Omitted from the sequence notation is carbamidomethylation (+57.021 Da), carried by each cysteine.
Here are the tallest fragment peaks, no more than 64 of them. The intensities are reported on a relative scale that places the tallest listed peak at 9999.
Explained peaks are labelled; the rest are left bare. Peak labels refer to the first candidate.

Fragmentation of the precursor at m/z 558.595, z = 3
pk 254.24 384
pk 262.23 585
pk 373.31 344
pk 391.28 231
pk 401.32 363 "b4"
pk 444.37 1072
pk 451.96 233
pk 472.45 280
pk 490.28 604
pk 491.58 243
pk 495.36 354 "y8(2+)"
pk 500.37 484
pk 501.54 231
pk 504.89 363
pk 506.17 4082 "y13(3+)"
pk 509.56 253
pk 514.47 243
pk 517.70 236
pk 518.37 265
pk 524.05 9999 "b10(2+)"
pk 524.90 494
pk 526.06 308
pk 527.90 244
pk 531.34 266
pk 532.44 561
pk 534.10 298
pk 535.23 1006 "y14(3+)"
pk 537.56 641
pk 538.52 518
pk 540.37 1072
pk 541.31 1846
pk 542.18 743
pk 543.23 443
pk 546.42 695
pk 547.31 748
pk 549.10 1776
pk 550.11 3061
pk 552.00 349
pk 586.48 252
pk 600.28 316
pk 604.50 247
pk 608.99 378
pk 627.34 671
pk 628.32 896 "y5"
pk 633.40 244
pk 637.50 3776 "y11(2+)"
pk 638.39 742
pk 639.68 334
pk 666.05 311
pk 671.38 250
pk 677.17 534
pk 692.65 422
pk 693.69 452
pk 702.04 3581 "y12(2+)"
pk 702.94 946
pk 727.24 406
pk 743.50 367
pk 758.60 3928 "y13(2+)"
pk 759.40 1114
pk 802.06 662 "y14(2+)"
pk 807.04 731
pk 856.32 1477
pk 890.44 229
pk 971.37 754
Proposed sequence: ASLEGNLSNCHCLAK (prob. 99%)
Monoisotopic mass: 1672.7661 Da
Matched intensity: 48%
Backbone bonds with an ion: 6 of 14
Measured neutral mass: 1672.763 Da
Order not shown by the fragments: G5-L7, S8-C10, H11-K15

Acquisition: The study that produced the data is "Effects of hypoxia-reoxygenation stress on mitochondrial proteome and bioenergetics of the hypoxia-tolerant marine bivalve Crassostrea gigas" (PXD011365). The analysed material came from Magallana gigas. Sample details: material: gill mitochondria; extract: phosphoprotein-enriched mitochondrial proteins. Enzyme used for proteolysis: trypsin. Expect fragment mass errors of up to 0.5 m/z.